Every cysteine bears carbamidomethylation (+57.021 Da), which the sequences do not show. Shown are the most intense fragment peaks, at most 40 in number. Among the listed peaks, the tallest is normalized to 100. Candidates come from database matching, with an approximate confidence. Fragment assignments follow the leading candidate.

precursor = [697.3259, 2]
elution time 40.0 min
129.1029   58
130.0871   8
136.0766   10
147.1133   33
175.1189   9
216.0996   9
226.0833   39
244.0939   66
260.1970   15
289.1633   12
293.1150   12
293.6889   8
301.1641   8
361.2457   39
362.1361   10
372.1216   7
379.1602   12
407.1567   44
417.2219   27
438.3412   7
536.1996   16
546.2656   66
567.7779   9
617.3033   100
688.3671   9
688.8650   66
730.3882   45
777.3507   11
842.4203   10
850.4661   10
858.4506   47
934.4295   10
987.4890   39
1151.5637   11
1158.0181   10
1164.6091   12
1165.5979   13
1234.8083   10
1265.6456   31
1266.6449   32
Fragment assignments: 175.12 = y(1) +R, 289.16 = y(2) +N, 417.22 = y(3) +Q, 546.27 = y(4) +E, 617.30 = y(5) +A, 730.39 = y(6) +L, 777.35 = b(6), 226.08 = b(2)-NH3, 136.08 = Imm-Y
Possible sequences:
1. [Carbamyl]-AQYEELAEQNR	confident
Modifications: carbamylation on the N-terminus; Formula: C57H88N18O23; Calculated monoisotopic mass: 1392.6270 Da; Intensity explained: 32%; From protein: Keratin, type I cytoskeletal 24 (KRT24, Q2M2I5); Protein positions: 319-329; Protein's organism: Homo sapiens; Measured neutral mass: 1392.637 Da; Order not shown by the fragments: A1-E5

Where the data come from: The sample under study is from Homo sapiens. Proteins were proteolysed with trypsin. Fragmentation: HCD.